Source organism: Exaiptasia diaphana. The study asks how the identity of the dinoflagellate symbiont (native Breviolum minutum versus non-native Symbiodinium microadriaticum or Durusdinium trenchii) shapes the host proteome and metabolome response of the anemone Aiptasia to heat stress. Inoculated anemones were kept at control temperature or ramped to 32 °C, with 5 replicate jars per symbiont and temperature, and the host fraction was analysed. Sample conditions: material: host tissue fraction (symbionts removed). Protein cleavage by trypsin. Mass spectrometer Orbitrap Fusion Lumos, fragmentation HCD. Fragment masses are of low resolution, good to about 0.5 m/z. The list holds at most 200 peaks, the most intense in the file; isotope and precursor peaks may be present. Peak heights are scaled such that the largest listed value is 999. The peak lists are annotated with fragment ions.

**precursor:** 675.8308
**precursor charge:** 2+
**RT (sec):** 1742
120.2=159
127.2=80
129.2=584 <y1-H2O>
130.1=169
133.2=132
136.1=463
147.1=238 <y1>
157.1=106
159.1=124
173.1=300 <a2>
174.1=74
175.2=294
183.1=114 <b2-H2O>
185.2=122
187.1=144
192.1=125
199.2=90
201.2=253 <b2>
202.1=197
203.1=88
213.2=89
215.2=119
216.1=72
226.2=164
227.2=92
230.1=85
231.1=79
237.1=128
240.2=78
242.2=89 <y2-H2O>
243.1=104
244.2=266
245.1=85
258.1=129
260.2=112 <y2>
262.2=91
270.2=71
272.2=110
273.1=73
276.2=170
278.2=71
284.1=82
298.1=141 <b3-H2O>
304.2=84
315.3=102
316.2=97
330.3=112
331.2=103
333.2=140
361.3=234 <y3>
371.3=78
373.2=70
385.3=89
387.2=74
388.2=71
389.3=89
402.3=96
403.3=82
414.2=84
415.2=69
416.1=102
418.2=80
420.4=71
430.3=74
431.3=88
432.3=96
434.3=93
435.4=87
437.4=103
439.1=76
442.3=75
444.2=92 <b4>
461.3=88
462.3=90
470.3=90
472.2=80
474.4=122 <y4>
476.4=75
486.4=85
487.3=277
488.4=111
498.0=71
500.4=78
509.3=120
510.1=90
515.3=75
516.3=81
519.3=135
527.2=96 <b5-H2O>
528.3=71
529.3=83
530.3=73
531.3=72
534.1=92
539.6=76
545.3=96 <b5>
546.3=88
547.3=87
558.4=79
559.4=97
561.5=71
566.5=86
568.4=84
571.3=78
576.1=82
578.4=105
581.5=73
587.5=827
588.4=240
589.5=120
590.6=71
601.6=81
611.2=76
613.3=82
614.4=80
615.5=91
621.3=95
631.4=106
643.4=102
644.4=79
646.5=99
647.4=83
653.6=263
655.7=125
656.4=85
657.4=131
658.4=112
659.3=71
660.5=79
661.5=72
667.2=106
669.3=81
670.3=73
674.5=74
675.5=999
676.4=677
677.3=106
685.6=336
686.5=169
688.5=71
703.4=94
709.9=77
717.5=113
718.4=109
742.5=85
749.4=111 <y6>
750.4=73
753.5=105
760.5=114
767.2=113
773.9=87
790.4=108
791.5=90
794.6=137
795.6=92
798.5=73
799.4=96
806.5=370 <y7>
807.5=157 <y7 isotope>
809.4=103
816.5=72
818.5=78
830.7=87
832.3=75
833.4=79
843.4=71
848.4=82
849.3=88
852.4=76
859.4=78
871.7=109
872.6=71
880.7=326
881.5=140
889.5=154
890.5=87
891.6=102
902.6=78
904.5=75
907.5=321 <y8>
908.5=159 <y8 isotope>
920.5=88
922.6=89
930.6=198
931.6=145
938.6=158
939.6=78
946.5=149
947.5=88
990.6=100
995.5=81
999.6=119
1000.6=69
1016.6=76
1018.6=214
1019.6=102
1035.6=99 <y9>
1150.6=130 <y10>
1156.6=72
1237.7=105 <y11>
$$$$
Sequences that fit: {"LSDQTGC(+57.02)DITIK": "secure, 99%"}
Modified residues: carbamidomethylation on C7
Monoisotopic mass: 1349.6497 Da
Share of listed intensity explained: 16%
Bond coverage: 10 of 11
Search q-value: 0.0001
Source protein: Cysteine synthase 1 (A0A913X0I4)
Organism: Exaiptasia diaphana
Order taken from the database: C7-D8